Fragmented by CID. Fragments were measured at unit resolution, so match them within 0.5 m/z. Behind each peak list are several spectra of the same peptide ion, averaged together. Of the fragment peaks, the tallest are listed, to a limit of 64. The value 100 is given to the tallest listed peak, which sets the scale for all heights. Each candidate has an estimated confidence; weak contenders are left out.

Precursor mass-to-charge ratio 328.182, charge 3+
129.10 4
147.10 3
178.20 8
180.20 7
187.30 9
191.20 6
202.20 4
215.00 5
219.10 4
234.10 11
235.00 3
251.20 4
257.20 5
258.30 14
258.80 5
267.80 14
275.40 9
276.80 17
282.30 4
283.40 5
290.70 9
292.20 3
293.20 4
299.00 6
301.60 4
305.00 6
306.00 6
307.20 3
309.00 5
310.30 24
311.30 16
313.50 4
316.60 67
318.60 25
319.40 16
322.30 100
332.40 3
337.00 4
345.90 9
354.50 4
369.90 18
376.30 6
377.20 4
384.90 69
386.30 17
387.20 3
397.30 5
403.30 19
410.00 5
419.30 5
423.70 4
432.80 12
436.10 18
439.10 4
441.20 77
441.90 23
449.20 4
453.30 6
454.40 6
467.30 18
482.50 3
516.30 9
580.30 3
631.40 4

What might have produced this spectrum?
TLHDIQQK
Confidence: high

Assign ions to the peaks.
147.10 -> y1, 187.30 -> a2, 234.10 -> b4^2, 275.40 -> y2, 290.70 -> b5^2, 316.60 -> y5^2, 322.30 -> precursor-H2O^3, 345.90 -> b6-H2O^2, 384.90 -> y6^2, 386.30 -> y3-NH3, 387.20 -> y3-NH3 13C, 403.30 -> y3, 441.20 -> y7^2, 467.30 -> b4, 516.30 -> y4, 580.30 -> b5, 631.40 -> y5